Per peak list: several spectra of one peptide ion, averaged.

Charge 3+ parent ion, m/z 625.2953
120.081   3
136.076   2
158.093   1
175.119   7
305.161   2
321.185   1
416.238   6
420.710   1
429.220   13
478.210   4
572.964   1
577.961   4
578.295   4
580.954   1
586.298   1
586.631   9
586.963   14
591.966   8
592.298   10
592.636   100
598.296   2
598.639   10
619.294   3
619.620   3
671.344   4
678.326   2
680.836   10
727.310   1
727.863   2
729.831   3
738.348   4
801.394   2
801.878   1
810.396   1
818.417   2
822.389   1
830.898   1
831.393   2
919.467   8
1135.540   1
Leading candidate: (+144.10)-RDS(+79.97)RTDTFSYVFR (confidence 98%)
Modifications: an iTRAQ 4-plex tag on the N-terminus and phosphorylation on S3
Monoisotopic mass: 1872.8642 Da
Explained intensity: 72%
Bond coverage: 7 of 12
Protein: Obscurin (Obscn, A2AAJ9)
Position in protein: 6885-6897
Taxon: Mus musculus
Residues the ladder does not order: R1-D2, S3-R4, T5-D6, S9-Y10, V11-F12
Fragment ions:
ion	m/z
y1	175.119
y5	671.344
y6	818.417
y7	919.467
y9	1135.540
y11 2+	729.831
b2	416.238
b6 2+	478.210
b10 2+	727.310
y1-NH3	158.093
y2-NH3	305.161
y6-NH3	801.394
y11-H3PO4 2+	680.836
y12-H3PO4 2+	738.348
b4-H3PO4 2+	321.185
b6-H3PO4 2+	429.220
b10-H3PO4 2+	678.326
b11-H3PO4 2+	727.863
prec-H3PO4 3+	592.636
prec-H2O 3+	619.294
prec-NH3 3+	619.620
immonium F	120.081
immonium Y	136.076

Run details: The analysed material came from Mus musculus. MS2 fragmentation method: HCD.